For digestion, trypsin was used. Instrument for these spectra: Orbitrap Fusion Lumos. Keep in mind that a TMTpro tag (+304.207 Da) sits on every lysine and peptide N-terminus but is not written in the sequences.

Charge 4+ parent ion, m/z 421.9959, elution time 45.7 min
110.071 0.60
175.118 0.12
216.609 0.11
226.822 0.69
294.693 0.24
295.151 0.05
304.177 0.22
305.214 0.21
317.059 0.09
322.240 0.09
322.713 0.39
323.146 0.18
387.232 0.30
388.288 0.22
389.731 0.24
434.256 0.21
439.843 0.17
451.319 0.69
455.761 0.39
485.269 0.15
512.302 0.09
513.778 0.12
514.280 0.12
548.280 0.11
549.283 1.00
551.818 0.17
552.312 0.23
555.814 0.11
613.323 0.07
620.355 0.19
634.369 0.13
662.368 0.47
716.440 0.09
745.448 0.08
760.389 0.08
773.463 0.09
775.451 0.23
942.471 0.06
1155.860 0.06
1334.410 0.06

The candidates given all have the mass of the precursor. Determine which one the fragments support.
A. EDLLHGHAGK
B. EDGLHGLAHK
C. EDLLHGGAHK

Which one? C, EDLLHGGAHK.

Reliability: confident
Peak labels: y1 +K 451.32 | y2 2+ +H 294.69 | y4 +GA 716.44 | y5 +G 773.46 | y5 2+ 387.23 | y6 2+ +H 455.76 | y6 3+ 304.18 | y7 2+ +L 512.30 | b1 +E 434.26 | b2 +D 549.28 | b3 +L 662.37 | b4 +L 775.45 | b6 2+ +HG 485.27 | b7 2+ +G 513.78 | a3 634.37 | int(HGGA) 323.15 | immonium H 110.07 | intact tag 305.21 | b7 2+ isotope 514.28